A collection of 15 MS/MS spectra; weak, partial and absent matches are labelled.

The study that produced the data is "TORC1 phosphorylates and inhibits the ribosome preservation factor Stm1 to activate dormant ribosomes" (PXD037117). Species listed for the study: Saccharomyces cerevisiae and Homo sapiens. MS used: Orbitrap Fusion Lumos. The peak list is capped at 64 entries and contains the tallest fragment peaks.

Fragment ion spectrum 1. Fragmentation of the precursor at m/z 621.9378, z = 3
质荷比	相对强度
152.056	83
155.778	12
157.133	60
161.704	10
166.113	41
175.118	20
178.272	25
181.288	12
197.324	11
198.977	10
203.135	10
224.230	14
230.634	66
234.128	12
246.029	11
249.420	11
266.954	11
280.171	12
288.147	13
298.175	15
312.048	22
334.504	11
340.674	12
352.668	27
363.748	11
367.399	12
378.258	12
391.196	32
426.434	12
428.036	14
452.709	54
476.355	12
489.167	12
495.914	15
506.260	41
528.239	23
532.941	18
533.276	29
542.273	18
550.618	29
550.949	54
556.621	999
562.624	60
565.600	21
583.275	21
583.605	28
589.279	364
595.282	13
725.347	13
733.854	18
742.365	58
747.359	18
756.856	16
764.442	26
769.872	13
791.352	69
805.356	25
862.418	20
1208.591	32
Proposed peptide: AIS(ph)AS(ph)RLTAEEDERR, possible; alternatively AIS(ph)ASRLT(ph)AEEDERR, possible; alternatively AISAS(ph)RLT(ph)AEEDERR, unlikely
Marked peaks (first sequence):
589.28	prec-H3PO4^3+
791.35	y13-H3PO4^2+
230.63	y3^2+
157.13	a2
452.71	y7^2+
166.11	y2^2+
352.67	y5^2+
862.42	b8-H3PO4
175.12	y1
288.15	y4^2+

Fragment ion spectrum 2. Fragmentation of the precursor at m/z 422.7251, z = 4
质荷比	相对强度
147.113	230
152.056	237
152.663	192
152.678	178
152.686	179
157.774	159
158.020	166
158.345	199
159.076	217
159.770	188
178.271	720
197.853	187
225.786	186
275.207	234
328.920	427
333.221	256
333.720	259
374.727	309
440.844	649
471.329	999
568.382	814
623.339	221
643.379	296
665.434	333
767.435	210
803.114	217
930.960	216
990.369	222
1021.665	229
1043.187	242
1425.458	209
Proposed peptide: no confident match

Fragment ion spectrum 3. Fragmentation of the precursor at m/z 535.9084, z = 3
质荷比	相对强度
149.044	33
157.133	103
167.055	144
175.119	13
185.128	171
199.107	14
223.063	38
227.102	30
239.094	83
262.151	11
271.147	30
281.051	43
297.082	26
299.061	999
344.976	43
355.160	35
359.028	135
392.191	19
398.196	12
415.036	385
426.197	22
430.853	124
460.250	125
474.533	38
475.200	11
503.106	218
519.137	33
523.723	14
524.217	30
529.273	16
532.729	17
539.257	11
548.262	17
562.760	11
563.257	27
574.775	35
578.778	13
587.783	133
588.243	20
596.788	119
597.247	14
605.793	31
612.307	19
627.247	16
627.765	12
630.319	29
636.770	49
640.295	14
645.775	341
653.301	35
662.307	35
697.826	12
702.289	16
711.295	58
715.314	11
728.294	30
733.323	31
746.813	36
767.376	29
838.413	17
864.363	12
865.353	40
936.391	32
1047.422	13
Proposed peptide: LAMPEQAHTS(ph)PTSR, confident
Molecular formula: C63H105N20O25PS
Marked peaks:
645.78	y11^2+
185.13	b2
460.25	y4
430.85	y11^3+
596.79	y11-H3PO4^2+
157.13	a2
711.30	y12^2+
636.77	y11-H2O^2+
865.35	y7
474.53	y12^3+
746.81	y13^2+
662.31	y12-H3PO4^2+
355.16	int. PEQ
936.39	y8
728.29	y6
524.22	y9-NH3^2+
767.38	y7-H3PO4
630.32	y6-H3PO4
563.26	int. PEQAH
426.20	int. PEQA
588.24	y10-H2O^2+
548.26	y10-H3PO4^2+
532.73	y9^2+
838.41	y8-H3PO4
702.29	y12-H2O^2+
529.27	y5-H3PO4
627.25	y5
597.25	y10^2+
523.72	y9-H2O^2+
175.12	y1
1047.42	y9-NH3
697.83	y13-H3PO4^2+
262.15	y2

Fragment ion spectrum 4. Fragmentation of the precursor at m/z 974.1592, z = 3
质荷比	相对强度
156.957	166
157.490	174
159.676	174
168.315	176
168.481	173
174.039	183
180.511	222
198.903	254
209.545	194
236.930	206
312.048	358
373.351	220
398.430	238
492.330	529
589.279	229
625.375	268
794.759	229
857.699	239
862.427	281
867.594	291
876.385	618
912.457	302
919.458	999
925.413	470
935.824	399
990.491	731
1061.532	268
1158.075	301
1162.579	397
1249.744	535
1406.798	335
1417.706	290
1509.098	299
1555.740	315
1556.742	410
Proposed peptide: not identified

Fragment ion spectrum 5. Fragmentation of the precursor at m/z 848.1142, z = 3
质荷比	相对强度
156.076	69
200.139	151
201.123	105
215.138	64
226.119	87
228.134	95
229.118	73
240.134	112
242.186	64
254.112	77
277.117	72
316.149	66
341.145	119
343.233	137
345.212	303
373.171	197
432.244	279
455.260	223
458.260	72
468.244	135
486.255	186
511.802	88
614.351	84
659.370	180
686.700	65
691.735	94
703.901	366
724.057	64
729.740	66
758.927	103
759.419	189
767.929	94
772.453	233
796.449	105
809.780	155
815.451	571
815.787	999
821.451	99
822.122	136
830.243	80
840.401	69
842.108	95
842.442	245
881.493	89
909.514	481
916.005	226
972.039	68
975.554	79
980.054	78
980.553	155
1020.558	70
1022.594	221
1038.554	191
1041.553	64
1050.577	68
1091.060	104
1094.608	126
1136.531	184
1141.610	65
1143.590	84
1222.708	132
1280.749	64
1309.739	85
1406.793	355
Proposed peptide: GSIDLKS(ph)LNQPSSLLHIQVSPTK, confident
Molecular formula: C108H185N30O38P
Marked peaks:
815.79	prec-H3PO4^3+ isotope
815.45	prec-H3PO4^3+
909.51	y8
703.90	y13^2+
1406.79	y13
345.21	y3
432.24	y4
842.44	prec-NH3^3+
772.45	y7
916.01	y17-H3PO4^2+
455.26	y8^2+
1022.59	y9
373.17	b4
1038.55	b10-H3PO4
759.42	y14-NH3^2+
486.26	b5
1136.53	b10
659.37	y6
980.55	y18-H3PO4^2+ isotope
200.14	int. LN-CO
468.24	b5-H2O
1222.71	y11
240.13	b3-H2O
796.45	b8-H3PO4
201.12	int. SI
758.93	y14-H2O^2+
842.11	prec-H2O^3+
228.13	int. LN
767.93	y14^2+
881.49	y16^2+
511.80	y9^2+
226.12	int. QP
1309.74	y12
614.35	b6
980.05	y18-H3PO4^2+
229.12	int. ID
458.26	a5
1050.58	b20-H3PO4^2+
316.15	int. SID
242.19	int. LK

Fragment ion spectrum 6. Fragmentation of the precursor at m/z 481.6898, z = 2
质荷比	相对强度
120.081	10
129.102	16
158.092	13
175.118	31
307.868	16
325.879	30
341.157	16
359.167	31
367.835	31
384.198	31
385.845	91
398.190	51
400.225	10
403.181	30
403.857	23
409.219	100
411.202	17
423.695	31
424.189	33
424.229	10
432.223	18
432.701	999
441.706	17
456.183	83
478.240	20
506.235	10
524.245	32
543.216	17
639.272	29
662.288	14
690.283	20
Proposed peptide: not identified

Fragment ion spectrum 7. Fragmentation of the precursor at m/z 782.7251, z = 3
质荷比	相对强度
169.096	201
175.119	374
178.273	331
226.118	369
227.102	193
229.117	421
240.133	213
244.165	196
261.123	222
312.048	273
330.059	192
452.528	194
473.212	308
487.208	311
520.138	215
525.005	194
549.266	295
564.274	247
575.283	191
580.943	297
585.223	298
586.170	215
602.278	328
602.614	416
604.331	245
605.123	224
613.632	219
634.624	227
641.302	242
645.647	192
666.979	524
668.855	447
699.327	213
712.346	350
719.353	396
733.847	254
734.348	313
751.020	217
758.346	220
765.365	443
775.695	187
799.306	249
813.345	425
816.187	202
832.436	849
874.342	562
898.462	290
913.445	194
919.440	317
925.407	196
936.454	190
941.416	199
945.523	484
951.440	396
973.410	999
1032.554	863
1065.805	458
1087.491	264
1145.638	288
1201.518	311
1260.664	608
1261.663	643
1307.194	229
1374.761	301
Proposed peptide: ARSTS(ph)SFGVIDLSIIDEAKEK, unlikely; alternatively ARS(ph)TSSFGVIDLSIIDEAKEK, unlikely; alternatively ARSTSS(ph)FGVIDLSIIDEAKEK, unlikely; alternatively ARST(ph)SSFGVIDLSIIDEAKEK, unlikely
Marked peaks (first sequence):
973.41	b9
1032.55	y9
832.44	y7
1261.66	y11 isotope
1260.66	y11
874.34	b8
945.52	y8
719.35	y6
1201.52	b11
487.21	b9^2+
1145.64	y10
799.31	b7-H2O
604.33	y5

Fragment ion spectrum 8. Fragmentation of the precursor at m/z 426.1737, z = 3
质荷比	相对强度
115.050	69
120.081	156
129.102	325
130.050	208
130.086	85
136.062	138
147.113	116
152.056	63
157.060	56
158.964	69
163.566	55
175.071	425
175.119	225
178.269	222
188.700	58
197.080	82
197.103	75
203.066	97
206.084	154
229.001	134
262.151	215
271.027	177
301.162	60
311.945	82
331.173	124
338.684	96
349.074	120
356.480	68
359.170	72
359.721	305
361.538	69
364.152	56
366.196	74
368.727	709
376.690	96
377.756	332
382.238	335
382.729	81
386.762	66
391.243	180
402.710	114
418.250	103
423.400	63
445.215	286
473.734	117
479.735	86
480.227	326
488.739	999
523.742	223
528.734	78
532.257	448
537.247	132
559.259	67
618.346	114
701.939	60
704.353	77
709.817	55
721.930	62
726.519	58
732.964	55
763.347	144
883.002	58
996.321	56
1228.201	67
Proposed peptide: DSGRFGNNS(ph)SR, probable; alternatively DSGRFGNNSS(ph)R, unlikely
Molecular formula: C46H74N19O22P
Marked peaks (first sequence):
488.74	y9-H3PO4^2+
532.26	y10-H3PO4^2+
175.07	a2
445.22	y4-H3PO4
175.12	y1
262.15	y2
120.08	imm F
763.35	y7-H3PO4
331.17	y3-H3PO4
203.07	b2
528.73	y9-H2O^2+
559.26	y5-H3PO4
301.16	int. SGR

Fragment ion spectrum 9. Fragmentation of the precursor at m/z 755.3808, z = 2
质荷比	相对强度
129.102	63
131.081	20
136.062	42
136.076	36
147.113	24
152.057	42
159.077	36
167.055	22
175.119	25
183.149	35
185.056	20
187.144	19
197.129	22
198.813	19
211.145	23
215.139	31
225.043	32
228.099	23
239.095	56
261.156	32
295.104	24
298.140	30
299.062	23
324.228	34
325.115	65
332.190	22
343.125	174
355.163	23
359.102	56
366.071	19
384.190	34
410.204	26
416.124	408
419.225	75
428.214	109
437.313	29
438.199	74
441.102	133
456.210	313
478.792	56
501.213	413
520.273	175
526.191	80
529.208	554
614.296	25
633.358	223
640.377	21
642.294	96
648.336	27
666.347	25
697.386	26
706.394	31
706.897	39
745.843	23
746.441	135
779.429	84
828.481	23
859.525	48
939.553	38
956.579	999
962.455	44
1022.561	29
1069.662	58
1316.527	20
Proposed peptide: TGS(ph)DLPLIITSANK, probable; alternatively T(ph)GSDLPLIITSANK, unlikely
Molecular formula: C62H109N16O25P
Marked peaks (first sequence):
956.58	y9
456.21	b5-H3PO4
633.36	y6
520.27	y5
343.13	b4-H3PO4
746.44	y7
441.10	b4
779.43	b8-H3PO4
419.23	y4
129.10	y1-H2O
1069.66	y10
478.79	y9^2+
859.53	y8
706.90	prec-H3PO4^2+ isotope
939.55	y9-NH3
159.08	b2
183.15	int. LP-CO
324.23	int. LPL
261.16	y2
215.14	int. IT
706.39	prec-H3PO4^2+
437.31	int. LPLI
666.35	b7-H3PO4
147.11	y1
211.15	int. LP
228.10	b3-H3PO4
197.13	int. IT-H2O
332.19	y3
131.08	a2
187.14	int. IT-CO

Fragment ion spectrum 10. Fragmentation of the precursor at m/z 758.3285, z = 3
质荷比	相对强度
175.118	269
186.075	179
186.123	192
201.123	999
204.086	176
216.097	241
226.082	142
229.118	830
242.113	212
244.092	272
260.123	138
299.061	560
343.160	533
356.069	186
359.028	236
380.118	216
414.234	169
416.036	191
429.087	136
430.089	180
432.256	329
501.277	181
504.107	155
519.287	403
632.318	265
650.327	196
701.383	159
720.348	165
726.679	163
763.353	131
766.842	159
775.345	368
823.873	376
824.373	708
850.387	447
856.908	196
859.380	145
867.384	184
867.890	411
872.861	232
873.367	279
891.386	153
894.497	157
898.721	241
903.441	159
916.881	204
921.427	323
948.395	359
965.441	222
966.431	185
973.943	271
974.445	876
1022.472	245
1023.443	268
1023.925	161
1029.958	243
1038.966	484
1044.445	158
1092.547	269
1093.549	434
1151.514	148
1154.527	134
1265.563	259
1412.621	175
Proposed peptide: VENVSPHFNETAS(ph)MMSGVTR, probable
Molecular formula: C91H146N27O35PS2
Marked peaks:
201.12	a2
229.12	b2
824.37	y15-H3PO4^2+ isotope
343.16	b3
850.39	y8-H3PO4
519.29	y5
823.87	y15-H3PO4^2+
775.35	y14-H3PO4^2+
432.26	y4
921.43	y9-H3PO4
873.37	y15^2+ isotope
244.09	int. EN
973.94	y18-H3PO4^2+
175.12	y1
632.32	y6-H2O
1265.56	y12-H3PO4
1022.47	y10-H3PO4
216.10	int. EN-CO
872.86	y15^2+
650.33	y6
867.38	y16-H3PO4^2+
501.28	y5-H2O
430.09	int. S(ph)MM
1412.62	y13-H3PO4
1151.51	y11-H3PO4
226.08	int. EN-H2O

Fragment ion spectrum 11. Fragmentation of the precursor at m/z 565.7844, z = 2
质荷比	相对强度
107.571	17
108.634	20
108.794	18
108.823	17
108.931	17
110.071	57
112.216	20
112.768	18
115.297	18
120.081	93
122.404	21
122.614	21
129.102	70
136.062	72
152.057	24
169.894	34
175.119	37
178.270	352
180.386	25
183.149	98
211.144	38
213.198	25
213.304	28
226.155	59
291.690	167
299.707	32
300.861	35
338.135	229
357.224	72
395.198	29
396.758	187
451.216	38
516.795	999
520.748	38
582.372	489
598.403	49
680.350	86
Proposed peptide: no confident match

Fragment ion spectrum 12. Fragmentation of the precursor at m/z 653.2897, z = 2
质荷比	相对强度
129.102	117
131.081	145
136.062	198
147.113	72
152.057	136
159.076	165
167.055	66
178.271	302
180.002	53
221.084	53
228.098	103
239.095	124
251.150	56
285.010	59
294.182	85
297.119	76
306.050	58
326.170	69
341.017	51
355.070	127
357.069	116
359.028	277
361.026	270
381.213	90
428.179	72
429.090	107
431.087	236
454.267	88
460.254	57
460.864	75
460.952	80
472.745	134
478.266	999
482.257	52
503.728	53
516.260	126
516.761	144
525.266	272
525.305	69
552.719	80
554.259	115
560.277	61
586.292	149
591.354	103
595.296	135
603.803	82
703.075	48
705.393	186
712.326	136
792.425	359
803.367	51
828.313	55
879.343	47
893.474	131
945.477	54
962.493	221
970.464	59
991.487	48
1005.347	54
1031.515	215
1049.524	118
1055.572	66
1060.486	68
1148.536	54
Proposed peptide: ASSS(ph)TSNLPSFK, likely; alternatively ASS(ph)STSNLPSFK, unlikely
Marked peaks (first sequence):
478.27	y4
792.43	y7
525.27	y10-H3PO4^2+
962.49	y9-H3PO4
705.39	y6
159.08	b2
131.08	a2
893.47	y8
1049.52	y10-H3PO4
129.10	y1-H2O
228.10	b3-H2O
591.35	y5
381.21	y3
294.18	y2
147.11	y1
460.25	y4-H2O
828.31	b8

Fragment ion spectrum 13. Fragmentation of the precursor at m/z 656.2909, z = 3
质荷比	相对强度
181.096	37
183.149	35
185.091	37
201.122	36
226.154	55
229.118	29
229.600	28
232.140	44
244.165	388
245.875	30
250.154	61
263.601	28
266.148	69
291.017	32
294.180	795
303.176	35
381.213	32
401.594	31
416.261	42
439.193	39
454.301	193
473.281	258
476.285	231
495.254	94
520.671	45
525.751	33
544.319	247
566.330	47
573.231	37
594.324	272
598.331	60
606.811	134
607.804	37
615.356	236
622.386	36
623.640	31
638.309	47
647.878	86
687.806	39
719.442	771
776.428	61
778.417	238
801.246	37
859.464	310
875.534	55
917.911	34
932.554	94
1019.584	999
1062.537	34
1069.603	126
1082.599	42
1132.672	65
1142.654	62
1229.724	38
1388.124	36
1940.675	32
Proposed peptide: no reliable match

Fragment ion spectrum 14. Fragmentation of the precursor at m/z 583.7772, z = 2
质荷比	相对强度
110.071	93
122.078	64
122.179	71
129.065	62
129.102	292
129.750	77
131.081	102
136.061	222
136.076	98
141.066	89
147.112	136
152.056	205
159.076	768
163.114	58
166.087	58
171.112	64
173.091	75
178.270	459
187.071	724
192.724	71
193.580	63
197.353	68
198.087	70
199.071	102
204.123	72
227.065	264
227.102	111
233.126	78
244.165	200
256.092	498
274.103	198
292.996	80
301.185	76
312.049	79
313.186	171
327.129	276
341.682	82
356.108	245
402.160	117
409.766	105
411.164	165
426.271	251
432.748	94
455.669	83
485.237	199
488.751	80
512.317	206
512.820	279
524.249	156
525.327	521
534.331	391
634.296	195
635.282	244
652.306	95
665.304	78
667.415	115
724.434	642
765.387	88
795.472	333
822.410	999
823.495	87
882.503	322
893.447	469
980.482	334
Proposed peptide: SEQGILNT(ph)PK, confident
Molecular formula: C46H80N13O20P
Marked peaks:
822.41	y7
724.43	y7-H3PO4
129.10	y1-H2O
327.13	b3-H2O
635.28	y5-NH3
244.17	y2
634.30	y5-H2O
147.11	y1
402.16	b4
667.42	y6-H3PO4
199.07	b2-H2O
652.31	y5
765.39	y6

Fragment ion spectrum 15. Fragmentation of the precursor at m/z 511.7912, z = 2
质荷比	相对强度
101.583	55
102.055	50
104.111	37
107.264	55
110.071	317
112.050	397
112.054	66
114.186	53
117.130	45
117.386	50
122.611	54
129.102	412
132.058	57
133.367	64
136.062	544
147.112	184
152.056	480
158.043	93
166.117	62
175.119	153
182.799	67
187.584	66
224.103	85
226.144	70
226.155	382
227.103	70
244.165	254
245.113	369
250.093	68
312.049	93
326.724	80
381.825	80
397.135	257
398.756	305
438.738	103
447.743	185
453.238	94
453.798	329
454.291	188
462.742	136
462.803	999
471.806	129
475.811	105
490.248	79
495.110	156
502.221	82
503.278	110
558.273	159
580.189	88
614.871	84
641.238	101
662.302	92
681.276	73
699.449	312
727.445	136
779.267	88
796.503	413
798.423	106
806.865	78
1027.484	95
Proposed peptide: none found